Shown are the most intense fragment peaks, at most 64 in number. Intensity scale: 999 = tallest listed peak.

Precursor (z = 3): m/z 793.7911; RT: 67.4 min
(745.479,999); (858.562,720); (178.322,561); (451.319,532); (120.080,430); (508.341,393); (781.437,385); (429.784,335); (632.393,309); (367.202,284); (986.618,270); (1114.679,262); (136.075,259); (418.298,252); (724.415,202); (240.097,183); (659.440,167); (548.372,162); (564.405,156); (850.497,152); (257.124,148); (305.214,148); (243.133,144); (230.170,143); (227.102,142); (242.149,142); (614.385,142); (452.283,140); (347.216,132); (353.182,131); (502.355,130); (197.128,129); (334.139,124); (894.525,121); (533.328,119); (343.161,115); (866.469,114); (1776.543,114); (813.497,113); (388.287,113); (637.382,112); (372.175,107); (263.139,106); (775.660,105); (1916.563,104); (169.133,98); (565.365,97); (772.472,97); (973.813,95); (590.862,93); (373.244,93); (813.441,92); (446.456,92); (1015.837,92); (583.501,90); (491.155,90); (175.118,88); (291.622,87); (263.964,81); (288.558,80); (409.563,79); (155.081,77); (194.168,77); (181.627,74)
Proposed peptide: [TMTpro]-IDVLLQQIEELGSEGK[TMTpro]
Reliability: almost certain, 99%
Lower-ranked matches: none close
Modified residues: a TMTpro tag on the N-terminus and a TMTpro tag on K16
Molecular formula: C93[13C]14H181N21[15N]4O34
Mass error: -1.6 ppm
Intensity explained: 47%
Cleavages seen: 13 of 15
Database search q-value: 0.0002
Source protein: Luc7-like protein 3 (LUC7L3, O95232)
Taxon: Homo sapiens
Residues the ladder does not order: I8-E10
Interpreted peaks:
(745.479,999) <b4+>; (858.562,720) <b5+>; (178.322,561) <?>; (451.319,532) <y1+>; (120.080,430) <?>; (508.341,393) <y2+>; (781.437,385) <y5+>; (429.784,335) <?>; (632.393,309) <b3+>; (367.202,284) <?>; (986.618,270) <b6+>; (1114.679,262) <b7+>; (136.075,259) <?>; (418.298,252) <b1+>; (724.415,202) <y4+>; (240.097,183) <?>; (659.440,167) <?>; (548.372,162) <?>; (564.405,156) <?>; (850.497,152) <?>; (257.124,148) <internal QQ>; (305.214,148) <cleaved tag>; (243.133,144) <internal IE>; (230.170,143) <?>; (227.102,142) <?>; (242.149,142) <internal LQ>; (614.385,142) <b3-H2O+>; (452.283,140) <?>; (347.216,132) <?>; (353.182,131) <?>; (502.355,130) <?>; (197.128,129) <?>; (334.139,124) <?>; (894.525,121) <y6+>; (533.328,119) <b2+>; (343.161,115) <?>; (866.469,114) <?>; (1776.543,114) <?>; (813.497,113) <?>; (388.287,113) <?>; (637.382,112) <y3+>; (372.175,107) <internal IEE>; (263.139,106) <?>; (775.660,105) <?>; (1916.563,104) <?>; (169.133,98) <?>; (565.365,97) <?>; (772.472,97) <?>; (973.813,95) <?>; (590.862,93) <?>; (373.244,93) <?>; (813.441,92) <?>; (446.456,92) <?>; (1015.837,92) <?>; (583.501,90) <?>; (491.155,90) <?>; (175.118,88) <?>; (291.622,87) <?>; (263.964,81) <?>; (288.558,80) <?>; (409.563,79) <?>; (155.081,77) <?>; (194.168,77) <?>; (181.627,74) <?>

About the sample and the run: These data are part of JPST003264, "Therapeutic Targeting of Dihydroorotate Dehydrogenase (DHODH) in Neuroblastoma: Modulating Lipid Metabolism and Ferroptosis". Species of origin: Homo sapiens. Sample conditions: strain: SK-N-BE(2)C; material: cells; medium: DMEM with 10% fetal bovine serum; mixed conditions: Regorafenib vs DMSO vehicle, DHODH shRNA knockdown vs LacZ control; fraction: fraction 7. Protease: trypsin. Acquisition details: instrument Orbitrap Fusion Lumos, fragmentation HCD.